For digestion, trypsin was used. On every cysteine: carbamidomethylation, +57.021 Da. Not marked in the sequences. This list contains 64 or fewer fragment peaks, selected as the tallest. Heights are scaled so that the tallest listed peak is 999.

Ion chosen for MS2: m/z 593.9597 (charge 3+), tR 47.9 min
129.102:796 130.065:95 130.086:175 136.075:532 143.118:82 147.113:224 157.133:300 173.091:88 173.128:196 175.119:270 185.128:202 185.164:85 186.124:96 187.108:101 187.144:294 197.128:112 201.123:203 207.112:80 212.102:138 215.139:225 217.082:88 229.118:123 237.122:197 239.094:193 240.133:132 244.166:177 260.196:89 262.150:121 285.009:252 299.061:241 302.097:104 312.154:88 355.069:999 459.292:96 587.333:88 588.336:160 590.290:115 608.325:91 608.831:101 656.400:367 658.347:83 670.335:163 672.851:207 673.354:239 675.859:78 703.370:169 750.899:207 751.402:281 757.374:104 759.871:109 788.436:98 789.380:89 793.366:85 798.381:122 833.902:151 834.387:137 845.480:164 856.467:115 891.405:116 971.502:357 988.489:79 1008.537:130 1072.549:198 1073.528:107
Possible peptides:
1. LADDVEEYGTVESKPK: 99%
Calculated monoisotopic mass: 1778.8574 Da
Bond coverage: 9 of 15
Measured neutral mass: 1778.857 Da
Order not shown by the fragments: D3-E7, T10-V11, S13-K14
Peaks accounted for: 147.113 (y1); 244.166 (y2); 459.292 (y4); 588.336 (y5); 788.436 (y7); 845.480 (y8); 1008.537 (y9); 798.381 (y14^2); 833.902 (y15^2); 185.128 (b2); 129.102 (y1-H2O); 130.086 (y1-NH3); 789.380 (y14-H2O^2); 157.133 (a2); 302.097 (ADD internal); 136.075 (imm. Y)